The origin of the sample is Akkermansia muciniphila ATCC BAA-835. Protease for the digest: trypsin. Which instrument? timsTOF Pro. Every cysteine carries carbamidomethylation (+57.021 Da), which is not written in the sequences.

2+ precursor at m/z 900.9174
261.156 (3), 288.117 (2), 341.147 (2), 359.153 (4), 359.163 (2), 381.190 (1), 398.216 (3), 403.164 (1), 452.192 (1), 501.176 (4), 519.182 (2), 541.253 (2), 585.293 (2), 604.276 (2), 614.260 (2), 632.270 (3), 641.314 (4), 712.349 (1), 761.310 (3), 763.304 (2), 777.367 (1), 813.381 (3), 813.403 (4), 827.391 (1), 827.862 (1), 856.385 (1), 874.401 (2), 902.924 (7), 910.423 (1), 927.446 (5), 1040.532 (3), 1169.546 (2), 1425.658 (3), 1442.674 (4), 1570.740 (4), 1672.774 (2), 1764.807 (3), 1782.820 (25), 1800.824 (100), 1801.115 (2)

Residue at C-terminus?
It is lysine (K).

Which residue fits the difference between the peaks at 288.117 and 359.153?
Taking the difference yields 71.036, in agreement with alanine (A), residue mass 71.037.

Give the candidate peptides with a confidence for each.
ETGACLELNTAGWHNK
Estimated confidence: firm

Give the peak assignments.
261.156 -> y2; 398.216 -> y3; 641.314 -> y5; 712.349 -> y6; 813.403 -> y7; 927.446 -> y8; 1040.532 -> y9; 585.293 -> y10^2; 1442.674 -> y12; 1570.740 -> y14; 288.117 -> b3; 359.153 -> b4; 519.182 -> b5; 632.270 -> b6; 761.310 -> b7; 874.401 -> b8; 827.862 -> b15^2; 381.190 -> y3-NH3; 910.423 -> y8-NH3; 1425.658 -> y12-NH3; 777.367 -> y14-NH3^2; 827.391 -> y15-H2O^2; 341.147 -> b4-H2O; 501.176 -> b5-H2O; 614.260 -> b6-H2O; 856.385 -> b8-H2O; 604.276 -> a6; 1800.824 -> precursor; 403.164 -> internal CLE